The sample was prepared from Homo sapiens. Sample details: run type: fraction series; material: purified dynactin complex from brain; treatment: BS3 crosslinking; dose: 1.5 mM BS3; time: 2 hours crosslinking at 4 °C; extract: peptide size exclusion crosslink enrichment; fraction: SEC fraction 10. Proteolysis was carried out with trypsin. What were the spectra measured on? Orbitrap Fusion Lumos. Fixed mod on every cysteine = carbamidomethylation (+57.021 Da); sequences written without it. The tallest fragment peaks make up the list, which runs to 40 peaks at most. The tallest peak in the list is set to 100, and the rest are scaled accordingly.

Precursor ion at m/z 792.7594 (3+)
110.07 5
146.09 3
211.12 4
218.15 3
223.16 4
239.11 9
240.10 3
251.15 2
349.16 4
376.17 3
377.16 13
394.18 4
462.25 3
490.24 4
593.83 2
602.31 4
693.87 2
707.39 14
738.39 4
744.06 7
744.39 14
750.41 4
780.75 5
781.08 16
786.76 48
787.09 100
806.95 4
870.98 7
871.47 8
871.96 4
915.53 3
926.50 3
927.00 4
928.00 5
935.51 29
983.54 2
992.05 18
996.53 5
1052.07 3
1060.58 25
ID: QQHIEQLLAERDLERAEVAK
Estimated probability: 0.99
Lower-ranked matches: none
Modifications: none | Formula: C101H170N32O34 | Share of listed intensity explained: 79% | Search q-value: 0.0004 | Stretches of unproven order: A9-E10, R11-D12, L13-V18, A19-K20
Fragment assignments: y2 218.15, y8 915.53, y10^2+ 593.83, y12^2+ 693.87, y13^2+ 750.41, y14^2+ 806.95, y15^2+ 870.98, y16^2+ 935.51, y17^2+ 992.05, y18^2+ 1060.58, y18^3+ 707.39, b3 394.18, y16-18^2+ 926.50, y16-17^2+ 927.00, y17-17^2+ 983.54, y18-17^2+ 1052.07, b2-18 239.11, b2-17 240.10, b3-18 376.17, b3-17 377.16, b4-17 490.24, parent-18^3+ 786.76, parent-17^3+ 787.09, int. HI-28 223.16, int. HI 251.15, immonium H 110.07